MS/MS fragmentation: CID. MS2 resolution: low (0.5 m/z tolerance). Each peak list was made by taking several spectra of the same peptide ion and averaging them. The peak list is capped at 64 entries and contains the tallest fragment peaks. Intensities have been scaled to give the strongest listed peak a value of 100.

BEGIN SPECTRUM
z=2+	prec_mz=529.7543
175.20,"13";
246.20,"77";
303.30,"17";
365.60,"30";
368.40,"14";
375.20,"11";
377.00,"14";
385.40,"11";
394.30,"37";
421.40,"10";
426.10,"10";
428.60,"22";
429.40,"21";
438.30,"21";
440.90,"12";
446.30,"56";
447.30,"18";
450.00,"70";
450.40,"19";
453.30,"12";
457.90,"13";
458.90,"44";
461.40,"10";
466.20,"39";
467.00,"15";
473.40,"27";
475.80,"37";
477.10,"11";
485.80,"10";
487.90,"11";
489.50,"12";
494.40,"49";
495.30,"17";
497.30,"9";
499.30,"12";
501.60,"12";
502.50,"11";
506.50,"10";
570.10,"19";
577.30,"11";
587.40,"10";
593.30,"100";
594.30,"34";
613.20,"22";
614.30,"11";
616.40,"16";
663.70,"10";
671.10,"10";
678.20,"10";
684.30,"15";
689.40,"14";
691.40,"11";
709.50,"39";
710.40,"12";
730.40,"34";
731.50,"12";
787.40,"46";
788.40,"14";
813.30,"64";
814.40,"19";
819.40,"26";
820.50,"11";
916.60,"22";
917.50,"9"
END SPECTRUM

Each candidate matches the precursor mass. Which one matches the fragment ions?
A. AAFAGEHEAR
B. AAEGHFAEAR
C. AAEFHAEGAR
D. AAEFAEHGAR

B, which is AAEGHFAEAR. A count of matched b and y ions gives 9 for A, 16 for B, 9 for C and 9 for D.

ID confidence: 0.99
Peaks accounted for:
y1 175.20
y2 246.20
y6²⁺ 365.60
y3 375.20
y7²⁺ 394.30
y4 446.30
y4 isotope 447.30
y8²⁺ 458.90
b5 466.20
y9²⁺ 494.40
y5 593.30
y5 isotope 594.30
b6 613.20
b6 isotope 614.30
b7 684.30
y6 730.40
y6 isotope 731.50
y7 787.40
y7 isotope 788.40
b8 813.30
b8 isotope 814.40